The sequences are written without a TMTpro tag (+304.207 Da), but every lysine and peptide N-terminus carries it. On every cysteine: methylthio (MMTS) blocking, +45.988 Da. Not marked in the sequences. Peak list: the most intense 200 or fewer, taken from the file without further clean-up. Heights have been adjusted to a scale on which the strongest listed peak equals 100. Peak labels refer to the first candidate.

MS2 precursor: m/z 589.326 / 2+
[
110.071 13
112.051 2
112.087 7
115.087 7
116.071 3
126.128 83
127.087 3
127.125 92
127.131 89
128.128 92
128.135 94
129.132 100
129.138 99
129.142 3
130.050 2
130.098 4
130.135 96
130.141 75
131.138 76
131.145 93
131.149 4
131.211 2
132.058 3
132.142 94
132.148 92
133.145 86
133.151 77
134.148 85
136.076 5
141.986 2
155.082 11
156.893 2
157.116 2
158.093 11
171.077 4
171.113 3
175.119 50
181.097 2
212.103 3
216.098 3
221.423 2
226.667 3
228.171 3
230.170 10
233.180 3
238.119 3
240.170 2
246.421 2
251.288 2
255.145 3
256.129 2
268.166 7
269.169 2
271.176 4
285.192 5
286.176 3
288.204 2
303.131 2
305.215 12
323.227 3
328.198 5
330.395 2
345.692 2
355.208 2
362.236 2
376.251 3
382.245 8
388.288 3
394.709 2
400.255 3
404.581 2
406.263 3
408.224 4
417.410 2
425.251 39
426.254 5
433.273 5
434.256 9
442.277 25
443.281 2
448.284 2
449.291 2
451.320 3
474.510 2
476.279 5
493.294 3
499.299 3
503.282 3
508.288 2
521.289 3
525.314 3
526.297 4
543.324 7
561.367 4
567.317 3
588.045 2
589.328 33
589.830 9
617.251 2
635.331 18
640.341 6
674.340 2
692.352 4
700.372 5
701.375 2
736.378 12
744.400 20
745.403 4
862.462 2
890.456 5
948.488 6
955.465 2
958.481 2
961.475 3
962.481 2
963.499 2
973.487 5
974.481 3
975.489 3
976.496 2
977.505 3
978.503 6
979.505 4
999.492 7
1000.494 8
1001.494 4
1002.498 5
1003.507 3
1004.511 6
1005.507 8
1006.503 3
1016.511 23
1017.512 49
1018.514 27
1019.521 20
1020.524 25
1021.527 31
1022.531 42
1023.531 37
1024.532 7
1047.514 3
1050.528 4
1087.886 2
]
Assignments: 175.119 [y1 +R], 288.204 [y2 +L], 442.277 [y4 +PG], 543.324 [y5 +T], 744.400 [y7 +SN], 434.256 [b1 +E], 521.289 [b2 +S], 635.331 [b3 +N], 736.378 [b4 +T], 890.456 [b6 +PG], 158.093 [y1-NH3], 271.176 [y2-NH3], 328.198 [y3-NH3], 425.251 [y4-NH3], 525.314 [y5-H2O], 526.297 [y5-NH3], 640.341 [y6-NH3], 503.282 [b2-H2O], 406.263 [a1], 493.294 [a2], 862.462 [a6], 589.328 [p^2+], 238.119 [int. TPG-H2O], 256.129 [int. TPG], 268.166 [int. PGL], 303.131 [int. SNT], 112.087 [imm R-NH3], 305.215 [cleaved tag], 126.128 [tag reporter], 127.125 [tag reporter], 127.131 [tag reporter], 128.128 [tag reporter], 128.135 [tag reporter], 129.132 [tag reporter], 129.138 [tag reporter], 129.142 [tag reporter], 130.135 [tag reporter], 130.141 [tag reporter], 131.138 [tag reporter], 131.145 [tag reporter], 131.149 [tag reporter], 132.142 [tag reporter], 132.148 [tag reporter], 133.145 [tag reporter], 133.151 [tag reporter], 134.148 [tag reporter], 269.169 [int. PGL 13C], 426.254 [y4-NH3 13C], 443.281 [y4 13C], 589.830 [p^2+ 13C], 745.403 [y7 13C]
Peptide: ESNTPGLR
Match probability: 0.99
Modifications: only the fixed ones | Elemental formula: C43[13C]7H85N13[15N]2O17 | Calculated mass: 1176.6423 Da | Share of listed intensity explained: 76% | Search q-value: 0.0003 | Protein: Specifically androgen-regulated gene protein (SARG, Q9BW04) | Protein positions: 468-475 | Termini: one end was not made by the enzyme | Order not fixed by the main ion series: P5-G6

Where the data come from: Taxon: Homo sapiens. The sample: strain: LNCaP; material: nuclear lysate. Proteins were cut into peptides with trypsin. Which instrument and fragmentation? Orbitrap Exploris 480 and HCD.